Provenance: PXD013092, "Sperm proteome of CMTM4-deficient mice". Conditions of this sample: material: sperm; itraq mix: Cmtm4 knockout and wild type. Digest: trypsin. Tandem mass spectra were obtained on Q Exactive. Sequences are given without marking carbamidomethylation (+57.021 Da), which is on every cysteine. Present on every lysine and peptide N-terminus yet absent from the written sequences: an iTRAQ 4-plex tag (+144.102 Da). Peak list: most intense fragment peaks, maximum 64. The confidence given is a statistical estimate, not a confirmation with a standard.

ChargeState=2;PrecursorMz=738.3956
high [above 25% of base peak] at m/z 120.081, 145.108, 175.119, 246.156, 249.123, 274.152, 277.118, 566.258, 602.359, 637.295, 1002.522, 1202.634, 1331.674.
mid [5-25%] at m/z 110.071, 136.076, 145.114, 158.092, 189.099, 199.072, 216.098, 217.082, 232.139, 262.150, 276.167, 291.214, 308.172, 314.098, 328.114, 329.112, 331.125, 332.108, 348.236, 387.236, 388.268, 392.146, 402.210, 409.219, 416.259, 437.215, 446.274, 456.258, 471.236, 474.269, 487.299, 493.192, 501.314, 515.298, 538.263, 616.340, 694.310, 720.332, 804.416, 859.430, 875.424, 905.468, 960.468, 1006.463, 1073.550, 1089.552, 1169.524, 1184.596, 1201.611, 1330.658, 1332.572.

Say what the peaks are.
175.119 y1 +R | 501.314 y4 +NLV | 602.359 y5 +T | 804.416 y7 +SD | 905.468 y8 +T | 1002.522 y9 +P | 1089.552 y10 +S | 1202.634 y11 +L | 274.152 b1 +E | 387.236 b2 +L | 474.269 b3 +S | 158.092 y1-17 | 456.258 b3-18 | 1184.596 b10-18 | 246.156 a1 | 446.274 a3 | 331.125 int DTN | 145.108 intact tag

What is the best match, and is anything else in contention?
#1 ELSPTSDTNLVR (confident)

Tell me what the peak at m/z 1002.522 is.
The peak at m/z 1002.522 is y9: the last 9 residues (PTSDTNLVR), charge 1+.